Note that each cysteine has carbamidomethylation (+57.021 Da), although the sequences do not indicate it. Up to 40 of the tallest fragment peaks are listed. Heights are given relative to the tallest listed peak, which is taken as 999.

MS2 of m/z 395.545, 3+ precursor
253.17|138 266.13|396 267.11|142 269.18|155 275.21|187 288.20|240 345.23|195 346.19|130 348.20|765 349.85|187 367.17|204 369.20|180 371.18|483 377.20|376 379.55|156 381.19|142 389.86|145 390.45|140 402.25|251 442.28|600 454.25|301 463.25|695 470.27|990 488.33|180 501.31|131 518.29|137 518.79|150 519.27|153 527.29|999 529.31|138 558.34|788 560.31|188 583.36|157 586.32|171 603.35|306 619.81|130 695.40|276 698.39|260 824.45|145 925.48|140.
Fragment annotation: y2 +IR (288.20); y3 +N (402.25); y4 +V (501.31); y5 +G (558.34); y6 +H (695.40); y6(2+) (348.20); y8 +TE (925.48); y8(2+) (463.25); y9(2+) +K (527.29); y9-H2O(2+) (518.29); y9-NH3(2+) (518.79)
Peptide matches:
  MKTEHGVNIR - 99%
Chemical formula: C49H85N17O15S
Calculated mass: 1183.6132 Da
Share of listed intensity explained: 39%
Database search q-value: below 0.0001
Source protein: Peptidase, S8A (Subtilisin) subfamily (MXAN_0653, Q1DEK2)
Residues: 422-431
Protein's organism: Myxococcus xanthus
Residues the ladder does not order: T3-E4, I9-R10

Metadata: Organism: Myxococcus xanthus DK 1622. Sample conditions: strain: DK1622 background; material: cells. The digestion used trypsin. Precursors were fragmented using HCD; instrument: Orbitrap Exploris 480.